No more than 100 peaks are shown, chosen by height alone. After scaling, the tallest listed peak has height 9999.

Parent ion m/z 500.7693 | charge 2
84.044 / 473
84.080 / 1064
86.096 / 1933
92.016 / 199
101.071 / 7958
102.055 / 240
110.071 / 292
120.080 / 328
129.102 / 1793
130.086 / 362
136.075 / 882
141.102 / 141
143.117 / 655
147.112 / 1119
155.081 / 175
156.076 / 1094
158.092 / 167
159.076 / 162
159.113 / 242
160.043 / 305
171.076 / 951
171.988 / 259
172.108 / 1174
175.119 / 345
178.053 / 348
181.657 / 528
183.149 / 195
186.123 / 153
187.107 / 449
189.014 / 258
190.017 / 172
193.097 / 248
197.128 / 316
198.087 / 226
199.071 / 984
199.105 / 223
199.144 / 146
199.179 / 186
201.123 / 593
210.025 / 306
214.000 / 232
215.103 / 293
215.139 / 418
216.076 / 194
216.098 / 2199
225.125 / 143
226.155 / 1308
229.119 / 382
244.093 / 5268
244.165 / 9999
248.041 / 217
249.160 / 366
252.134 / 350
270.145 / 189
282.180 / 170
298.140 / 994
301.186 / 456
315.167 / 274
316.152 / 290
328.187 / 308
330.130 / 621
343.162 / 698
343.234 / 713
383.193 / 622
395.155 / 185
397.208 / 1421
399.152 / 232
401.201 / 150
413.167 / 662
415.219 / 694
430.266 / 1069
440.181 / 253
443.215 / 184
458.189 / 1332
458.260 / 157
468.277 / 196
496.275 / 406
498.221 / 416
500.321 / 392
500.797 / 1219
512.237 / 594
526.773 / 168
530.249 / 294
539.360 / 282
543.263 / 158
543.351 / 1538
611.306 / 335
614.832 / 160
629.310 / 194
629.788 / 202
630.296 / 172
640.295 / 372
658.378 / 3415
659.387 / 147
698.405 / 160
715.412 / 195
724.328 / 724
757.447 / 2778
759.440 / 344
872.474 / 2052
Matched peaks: Imm-K-NH3 (84.080); Imm-L/I (86.096); a1 (101.071); y1-H2O (129.102); y1-NH3 (130.086); y1 (147.112); int(SV-CO) (159.113); int(SV) (187.107); int(VP) (197.128); int(IS) (201.123); int(DV) (215.103); a2 (216.098); y2-H2O (226.155); int(DI) (229.119); b2 (244.093); y2 (244.165); int(DIS-H2O) (298.140); a3 (315.167); int(DIS) (316.152); int(VDI) (328.187); int(DVD) (330.130); b3 (343.162); y3 (343.234); int(VDIS) (415.219); y4 (430.266); b4-H2O (440.181); int(DVDI) (443.215); b4 (458.189); y5 (543.351); b6-H2O (640.295); y6 (658.378); y6 iso1 (659.387); y7 (757.447); y8 (872.474)
ID: (+57.02)-ADVDISVPK [85%]; alternatively anything else [15%]
Mods: carbamidomethylation on the N-terminus | Molecular formula: C43H73N11O16 | Theoretical neutral mass: 999.5237 Da | Cleavages seen: 8 of 8 | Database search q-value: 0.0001 | From protein: AHNAK nucleoprotein (Ahnak, E9Q616) | Position in protein: 1024-1032 | Protein's organism: Mus musculus | Observed mass: 999.524 Da | Stretches of unproven order: none

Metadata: organism=Mus musculus. Experimental condition: material: keratinocytes; genotype: Cre-inducible TurboID-MAP3K1 transgenic. Peptides were produced with trypsin as the protease. Instrument: Orbitrap Eclipse, HCD.